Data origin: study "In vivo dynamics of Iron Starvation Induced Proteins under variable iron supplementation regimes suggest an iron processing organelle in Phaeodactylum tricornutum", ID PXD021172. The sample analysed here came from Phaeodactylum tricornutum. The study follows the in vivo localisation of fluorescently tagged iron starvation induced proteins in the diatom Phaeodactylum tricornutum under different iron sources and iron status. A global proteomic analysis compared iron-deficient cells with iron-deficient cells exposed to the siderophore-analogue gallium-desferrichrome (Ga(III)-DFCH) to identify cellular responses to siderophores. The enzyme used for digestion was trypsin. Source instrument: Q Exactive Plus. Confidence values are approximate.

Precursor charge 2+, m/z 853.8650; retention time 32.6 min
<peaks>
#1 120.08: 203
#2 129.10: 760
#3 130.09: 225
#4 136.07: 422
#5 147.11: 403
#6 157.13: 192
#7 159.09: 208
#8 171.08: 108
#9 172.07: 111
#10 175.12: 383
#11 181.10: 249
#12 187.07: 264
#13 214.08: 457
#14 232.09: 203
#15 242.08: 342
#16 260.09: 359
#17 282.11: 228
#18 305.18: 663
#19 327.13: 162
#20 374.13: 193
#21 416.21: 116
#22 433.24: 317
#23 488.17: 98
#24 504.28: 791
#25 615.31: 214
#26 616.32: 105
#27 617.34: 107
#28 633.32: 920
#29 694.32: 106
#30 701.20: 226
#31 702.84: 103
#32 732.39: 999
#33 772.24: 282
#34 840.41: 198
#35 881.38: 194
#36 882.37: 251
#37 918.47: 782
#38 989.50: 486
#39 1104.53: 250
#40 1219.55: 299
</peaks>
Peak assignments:
147.11 → y1+ +K
305.18 → y3+ +GT
433.24 → y4+ +Q
504.28 → y5+ +A
633.32 → y6+ +E
732.39 → y7+ +V
918.47 → y8+ +W
989.50 → y9+ +A
1104.53 → y10+ +D
1219.55 → y11+ +D
260.09 → b2+ +(cam)-SD
374.13 → b3+ +N
488.17 → b4+ +N
129.10 → y1-H2O+
130.09 → y1-NH3+
416.21 → y4-NH3+
615.31 → y6-H2O+
242.08 → b2-H2O+
701.20 → b6-NH3+
772.24 → b7-NH3+
232.09 → a2+
187.07 → internal DA
159.09 → W immonium
First choice: (cam)-SDNNDDAWVEAQGTK (confidence 50%); else SD(cam)NNDDAWVEAQGTK (confidence 25%)
Neutral mass: 1705.715 Da